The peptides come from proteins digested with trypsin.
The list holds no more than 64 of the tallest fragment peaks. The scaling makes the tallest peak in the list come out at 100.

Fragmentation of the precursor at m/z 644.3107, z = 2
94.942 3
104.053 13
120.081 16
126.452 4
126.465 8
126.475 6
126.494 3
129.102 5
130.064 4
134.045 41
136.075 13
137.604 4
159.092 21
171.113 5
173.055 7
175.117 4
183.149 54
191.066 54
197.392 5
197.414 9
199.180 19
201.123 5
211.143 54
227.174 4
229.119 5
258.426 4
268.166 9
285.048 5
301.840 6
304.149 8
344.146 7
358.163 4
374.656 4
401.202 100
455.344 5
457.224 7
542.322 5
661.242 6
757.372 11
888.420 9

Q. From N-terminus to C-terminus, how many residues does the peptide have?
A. The peptide has 12 residues.

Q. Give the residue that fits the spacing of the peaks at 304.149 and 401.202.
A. Gap of 97.053 observed, consistent with residue mass 97.053 for proline (P).

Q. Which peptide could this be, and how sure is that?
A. {"LLDDLEGMPLGD": "99%"}

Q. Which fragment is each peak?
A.
- y4, 401.20
- int(PL), 211.14
- int(PL-28), 183.15
- y2, 191.07
- y1, 134.05
- a2, 199.18
- Imm-M, 104.05
- int(PLG), 268.17
- y3, 304.15
- b4, 457.22
- int(LDD), 344.15
- y2-18, 173.06
- int(LD-28), 201.12
- int(LG), 171.11
- int(LD), 229.12
- b2, 227.17